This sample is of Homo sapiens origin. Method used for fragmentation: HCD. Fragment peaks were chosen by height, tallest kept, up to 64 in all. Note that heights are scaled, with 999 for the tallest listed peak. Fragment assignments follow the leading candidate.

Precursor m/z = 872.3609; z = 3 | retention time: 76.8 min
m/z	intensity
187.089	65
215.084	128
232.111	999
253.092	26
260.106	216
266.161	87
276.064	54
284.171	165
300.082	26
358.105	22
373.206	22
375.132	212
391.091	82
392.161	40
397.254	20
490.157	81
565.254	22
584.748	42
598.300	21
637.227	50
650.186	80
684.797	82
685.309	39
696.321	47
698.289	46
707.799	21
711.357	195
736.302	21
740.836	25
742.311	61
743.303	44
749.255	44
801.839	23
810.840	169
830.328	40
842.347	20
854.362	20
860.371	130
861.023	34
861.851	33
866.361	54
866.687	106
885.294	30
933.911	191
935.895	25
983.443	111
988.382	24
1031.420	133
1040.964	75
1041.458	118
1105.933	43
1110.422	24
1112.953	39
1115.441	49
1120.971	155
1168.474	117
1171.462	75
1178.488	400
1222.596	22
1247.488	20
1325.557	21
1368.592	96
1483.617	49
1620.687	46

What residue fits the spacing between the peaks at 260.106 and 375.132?
The gap amounts to 115.026; the matching residue is aspartate (D) at residue mass 115.027.

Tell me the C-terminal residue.
The residue is lysine (K).

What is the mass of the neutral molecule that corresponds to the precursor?
It is 2614.061 Da, since (m/z − 1.00728) × 3 gives that value.

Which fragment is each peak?
| m/z | ion |
|---|---|
| 284.171 | y2 +HK |
| 397.254 | y3 +I |
| 711.357 | y6 +PGC[+57.0215] |
| 1031.420 | y8 +C[+57.0215]C[+57.0215] |
| 1168.474 | y9 +H |
| 584.748 | y9++ |
| 1368.592 | y11 +SL |
| 684.797 | y11++ |
| 1483.617 | y12 +D |
| 742.311 | y12++ |
| 1620.687 | y13 +H |
| 810.840 | y13++ |
| 860.371 | y14++ +V |
| 933.911 | y15++ +F |
| 983.443 | y16++ +V |
| 1040.964 | y17++ +D |
| 1120.971 | y18++ +C[+57.0215] |
| 1178.488 | y19++ +D |
| 260.106 | b2 +C[+57.0215]V |
| 375.132 | b3 +D |
| 650.186 | b5 +C[+57.0215]D |
| 749.255 | b6 +V |
| 1247.488 | b10 |
| 266.161 | y2-H2O |
| 854.362 | y7-NH3 |
| 801.839 | y13-H2O++ |
| 232.111 | a2 |
| 866.361 | precursor-H2O+++ |
| 866.687 | precursor-NH3+++ |
| 253.092 | int HD |
| 276.064 | int DC[+57.0215] |
| 391.091 | int DC[+57.0215]D |
| 490.157 | int VDC[+57.0215]D |
| 565.254 | int PGC[+57.0215]IH |
| 1041.458 | y17++ isotope |

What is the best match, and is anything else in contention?
C[+57.0215]VDC[+57.0215]DVFVHDSLHC[+57.0215]C[+57.0215]PGC[+57.0215]IHK
Certainty: 99%